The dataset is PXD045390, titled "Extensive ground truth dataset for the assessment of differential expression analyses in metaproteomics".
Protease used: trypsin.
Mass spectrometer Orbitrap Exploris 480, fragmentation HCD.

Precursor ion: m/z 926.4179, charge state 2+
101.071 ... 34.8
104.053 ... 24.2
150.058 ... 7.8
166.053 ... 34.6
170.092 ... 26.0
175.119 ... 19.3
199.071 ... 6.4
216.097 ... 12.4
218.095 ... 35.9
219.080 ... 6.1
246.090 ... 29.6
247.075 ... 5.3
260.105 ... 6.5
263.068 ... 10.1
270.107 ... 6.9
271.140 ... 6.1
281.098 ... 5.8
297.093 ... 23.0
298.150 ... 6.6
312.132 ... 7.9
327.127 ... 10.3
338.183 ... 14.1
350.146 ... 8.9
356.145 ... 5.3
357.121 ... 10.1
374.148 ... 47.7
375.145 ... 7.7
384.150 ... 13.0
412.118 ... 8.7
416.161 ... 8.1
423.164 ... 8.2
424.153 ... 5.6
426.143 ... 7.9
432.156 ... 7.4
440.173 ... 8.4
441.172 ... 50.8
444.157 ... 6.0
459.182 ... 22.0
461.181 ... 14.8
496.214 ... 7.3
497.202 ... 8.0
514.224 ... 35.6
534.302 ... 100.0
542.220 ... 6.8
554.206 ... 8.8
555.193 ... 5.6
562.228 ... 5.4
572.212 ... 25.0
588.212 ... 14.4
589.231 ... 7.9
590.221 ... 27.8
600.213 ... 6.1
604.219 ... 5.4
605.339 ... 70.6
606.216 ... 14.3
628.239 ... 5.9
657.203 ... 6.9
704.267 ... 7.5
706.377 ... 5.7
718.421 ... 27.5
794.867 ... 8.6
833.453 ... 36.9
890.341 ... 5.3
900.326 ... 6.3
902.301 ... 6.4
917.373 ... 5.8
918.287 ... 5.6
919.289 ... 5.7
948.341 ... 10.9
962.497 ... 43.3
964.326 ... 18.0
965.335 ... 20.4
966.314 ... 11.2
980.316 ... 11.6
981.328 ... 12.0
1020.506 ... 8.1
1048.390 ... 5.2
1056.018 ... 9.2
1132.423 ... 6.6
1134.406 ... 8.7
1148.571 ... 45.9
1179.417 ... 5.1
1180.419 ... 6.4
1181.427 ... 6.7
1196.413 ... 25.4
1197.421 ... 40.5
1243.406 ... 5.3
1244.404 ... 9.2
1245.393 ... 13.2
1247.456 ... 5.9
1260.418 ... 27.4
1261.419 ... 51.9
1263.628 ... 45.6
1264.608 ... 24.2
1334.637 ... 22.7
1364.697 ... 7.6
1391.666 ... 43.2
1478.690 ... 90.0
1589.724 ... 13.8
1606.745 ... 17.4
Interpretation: NMQSGADWEDIAPVYR, confident
Molecular formula: C80H118N22O27S; Monoisotopic mass: 1850.8257 Da; Intensity explained: 47%; Backbone bonds with an ion: 12 of 15
Peak assignments:
534.302 y4
1478.690 y13
605.339 y5
374.148 b3
1148.571 y9
962.497 y8
1391.666 y12
833.453 y7
218.095 a2
101.071 Q immonium
246.090 b2
718.421 y6
572.212 b6-NH3
104.053 M immonium
1334.637 y11
175.119 y1
1606.745 y14
461.181 b4
338.183 y2
1589.724 y14-NH3
216.097 internal QS
357.121 b3-NH3
1134.406 b10
794.867 y14-H2O^2+
704.267 b7
260.105 internal MQ
444.157 b4-NH3
890.341 b8
Probable second peptide in the scan: ESAGGGMPGGM(+15.99)GGMGGMDMM(+15.99), charge 2, m/z 925.32; its peaks: y1 166.053, y2 297.093, y3 412.118, b6 459.182, b7 590.221, y6 657.203, y13 1260.418